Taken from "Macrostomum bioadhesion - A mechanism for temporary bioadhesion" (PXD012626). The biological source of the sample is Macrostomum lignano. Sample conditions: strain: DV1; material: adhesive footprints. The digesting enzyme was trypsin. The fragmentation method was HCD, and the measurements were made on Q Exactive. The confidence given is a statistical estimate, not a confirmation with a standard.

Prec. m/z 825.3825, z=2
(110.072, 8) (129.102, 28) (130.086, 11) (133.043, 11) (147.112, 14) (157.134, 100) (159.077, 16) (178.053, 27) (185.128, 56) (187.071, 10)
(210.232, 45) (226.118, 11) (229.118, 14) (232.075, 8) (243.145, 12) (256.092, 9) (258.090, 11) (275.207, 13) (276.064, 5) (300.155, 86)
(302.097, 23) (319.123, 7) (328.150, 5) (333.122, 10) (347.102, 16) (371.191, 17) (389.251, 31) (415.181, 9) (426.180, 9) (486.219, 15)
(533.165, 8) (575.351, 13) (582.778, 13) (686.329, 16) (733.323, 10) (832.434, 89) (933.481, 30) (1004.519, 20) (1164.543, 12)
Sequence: ALDADC[Carbamidomethyl]ATPC[Carbamidomethyl]SVNKK (0.99)
Modifications: carbamidomethylation on C6 and carbamidomethylation on C10
Elemental formula: C66H112N20O25S2
Calculated monoisotopic mass: 1648.7549 Da
Precursor mass error: -2.7 ppm
Matched intensity: 85%
Bond coverage: 11 of 14
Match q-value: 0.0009
Neutral mass: 1648.750 Da
Order not fixed by the main ion series: A1-L2, P9-C10, S11-V12
Interpreted peaks: 129.102 y_1-18, 130.086 y_1-17, 133.043 immonium C(cam), 147.112 y_1, 157.134 a_2, 159.077 int DA-28, 185.128 b_2, 187.071 int DA, 229.118 int LD, 232.075 int C[Carbamidomethyl]A, 243.145 int NK, 258.090 int PC[Carbamidomethyl], 275.207 y_2, 276.064 int DC[Carbamidomethyl], 300.155 b_3, 302.097 int DAD, 333.122 int C[Carbamidomethyl]AT, 347.102 int ADC[Carbamidomethyl], 371.191 b_4, 389.251 y_3, 415.181 int LDAD, 486.219 b_5, 575.351 y_5, 582.778 y_10(2+), 686.329 int PC[Carbamidomethyl]SVNK, 733.323 y_13(2+), 832.434 y_7, 933.481 y_8, 1004.519 y_9, 1164.543 y_10